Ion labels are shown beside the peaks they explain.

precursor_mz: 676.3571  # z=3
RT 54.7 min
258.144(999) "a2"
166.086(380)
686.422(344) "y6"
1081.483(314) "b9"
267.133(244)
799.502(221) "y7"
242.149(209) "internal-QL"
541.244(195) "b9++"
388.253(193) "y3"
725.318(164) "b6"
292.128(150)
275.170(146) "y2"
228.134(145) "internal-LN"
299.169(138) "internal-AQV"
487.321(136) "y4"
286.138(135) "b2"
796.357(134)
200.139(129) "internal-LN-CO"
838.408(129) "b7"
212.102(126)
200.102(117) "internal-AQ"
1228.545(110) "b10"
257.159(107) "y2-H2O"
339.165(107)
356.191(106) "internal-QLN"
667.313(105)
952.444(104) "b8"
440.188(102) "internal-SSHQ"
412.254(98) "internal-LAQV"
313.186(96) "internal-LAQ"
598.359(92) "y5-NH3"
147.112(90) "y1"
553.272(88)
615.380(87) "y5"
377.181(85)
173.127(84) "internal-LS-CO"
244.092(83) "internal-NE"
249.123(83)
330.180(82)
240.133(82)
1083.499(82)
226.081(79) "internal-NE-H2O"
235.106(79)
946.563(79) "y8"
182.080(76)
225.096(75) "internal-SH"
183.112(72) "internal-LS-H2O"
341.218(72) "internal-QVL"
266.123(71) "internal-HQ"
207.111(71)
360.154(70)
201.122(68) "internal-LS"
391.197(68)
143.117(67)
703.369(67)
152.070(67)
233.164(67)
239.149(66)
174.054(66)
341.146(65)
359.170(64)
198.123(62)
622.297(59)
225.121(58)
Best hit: [+57.0215]-DLSSHQLNEFLAQVLQK
Probability: 0.65
Close rivals: -
Observed mass: 2026.049 Da

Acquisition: Proteolytic enzyme: trypsin. Fragmentation method: HCD.